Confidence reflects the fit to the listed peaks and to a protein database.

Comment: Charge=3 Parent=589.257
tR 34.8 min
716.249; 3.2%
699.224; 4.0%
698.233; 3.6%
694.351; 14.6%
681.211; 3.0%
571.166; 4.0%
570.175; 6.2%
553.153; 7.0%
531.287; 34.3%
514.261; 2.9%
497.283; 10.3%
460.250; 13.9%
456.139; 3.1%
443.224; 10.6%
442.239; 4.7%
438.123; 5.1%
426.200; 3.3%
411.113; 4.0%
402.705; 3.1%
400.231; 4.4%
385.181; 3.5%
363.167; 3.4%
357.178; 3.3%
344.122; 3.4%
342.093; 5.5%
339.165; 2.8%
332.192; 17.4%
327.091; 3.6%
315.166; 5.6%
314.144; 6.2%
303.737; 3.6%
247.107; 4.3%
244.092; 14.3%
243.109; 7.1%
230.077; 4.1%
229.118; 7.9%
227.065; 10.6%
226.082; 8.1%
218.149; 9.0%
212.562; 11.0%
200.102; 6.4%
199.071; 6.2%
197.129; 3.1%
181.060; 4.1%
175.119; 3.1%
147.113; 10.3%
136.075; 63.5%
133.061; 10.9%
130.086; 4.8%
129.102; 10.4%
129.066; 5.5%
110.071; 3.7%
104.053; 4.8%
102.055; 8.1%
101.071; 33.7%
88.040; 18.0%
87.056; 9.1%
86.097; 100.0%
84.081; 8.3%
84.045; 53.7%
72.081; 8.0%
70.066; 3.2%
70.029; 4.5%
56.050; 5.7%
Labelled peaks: imm(E-H2O) (84.045), imm(K-NH3) (84.081), imm(L/I) (86.097), imm(N) (87.056), imm(D) (88.040), imm(Q) (101.071), a1+ (102.055), y1-H2O+ (129.102), y1-NH3+ (130.086), imm(Y) (136.075), y1+ (147.113), int(AQ) (200.102), y2+ (218.149), b2-H2O+ (227.065), int(LD) (229.118), int(DN) (230.077), int(NQ) (243.109), int(DQ) (244.092), int(AQN) (314.144), y3-NH3+ (315.166), y3+ (332.192), y6-NH3++ (339.165), b3-H2O+ (342.093), int(DNN) (344.122), int(QLD) (357.178), int(QYA) (363.167), int(AQNA) (385.181), y4-H2O+ (442.239), y4-NH3+ (443.224), b4-H2O+ (456.139), y4+ (460.250), y5-NH3+ (514.261), y5+ (531.287), b5-H2O+ (570.175), b5-NH3+ (571.166), y6+ (694.351), b6-H2O+ (698.233), b6-NH3+ (699.224), b6+ (716.249)
Candidate: EDDNNQLDQYAQNAK
Certainty: 0.99
Formula: C71H108N22O31
Calculated mass: 1764.7551 Da
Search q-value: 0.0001

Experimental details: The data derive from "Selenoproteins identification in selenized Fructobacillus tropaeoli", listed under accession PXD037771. The sample was taken from Fructobacillus tropaeoli. Conditions of this sample: strain: CRL 2034; material: cell-free extract; medium: MRSf; time: 24 h growth; extract: size-exclusion chromatography selenium peak fraction, trypsin digest. The peptides result from digestion with trypsin. The instrument in this experiment was Q Exactive HF; ions were fragmented by HCD.